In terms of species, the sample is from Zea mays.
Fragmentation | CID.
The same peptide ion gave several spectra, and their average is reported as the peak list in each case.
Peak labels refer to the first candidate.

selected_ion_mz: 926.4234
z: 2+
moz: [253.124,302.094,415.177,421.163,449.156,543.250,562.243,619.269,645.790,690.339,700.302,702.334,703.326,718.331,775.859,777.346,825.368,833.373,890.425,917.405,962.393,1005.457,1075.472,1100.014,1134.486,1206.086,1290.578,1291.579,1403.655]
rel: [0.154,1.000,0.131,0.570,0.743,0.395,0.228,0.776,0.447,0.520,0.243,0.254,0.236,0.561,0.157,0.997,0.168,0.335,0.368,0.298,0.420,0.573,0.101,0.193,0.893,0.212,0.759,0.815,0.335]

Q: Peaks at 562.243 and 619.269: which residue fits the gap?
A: Here the gap is 57.026, a match for glycine (G) with its residue mass of 57.021.

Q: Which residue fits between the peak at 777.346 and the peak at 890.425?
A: The peaks are 113.079 apart, matching leucine or isoleucine (L/I) with residue mass 113.084.

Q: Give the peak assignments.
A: [(543.250, "y5"), (777.346, "y7 +FS"), (890.425, "y8 +I"), (1005.457, "y9 +D"), (1134.486, "y10 +E"), (1290.578, "y12 +GV"), (645.790, "y12^2"), (1403.655, "y13 +L"), (702.334, "y13^2"), (775.859, "y14^2 +F"), (833.373, "y15^2 +D"), (302.094, "b3 +ADD"), (449.156, "b4 +F"), (562.243, "b5 +L"), (619.269, "b6 +G"), (718.331, "b7 +V"), (962.393, "b9 +ED"), (1075.472, "b10 +I"), (1291.579, "b12-H2O"), (421.163, "a4"), (690.339, "a7"), (917.405, "precursor-H2O^2")]

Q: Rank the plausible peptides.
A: ADDFLGVEDIFSHSGDK
Confidence: 0.99

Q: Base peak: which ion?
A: Identity of m/z 302.094: b3 - the first 3 residues (ADD), charge 1+.

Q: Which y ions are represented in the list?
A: y5, y7, y8, y9, y10, y12, y13, y14 and y15.

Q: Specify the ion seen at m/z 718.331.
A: What appears at m/z 718.331 is b7, namely the first 7 residues (ADDFLGV), charge 1+.

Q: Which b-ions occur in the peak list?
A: b3, b4, b5, b6, b7, b9 and b10.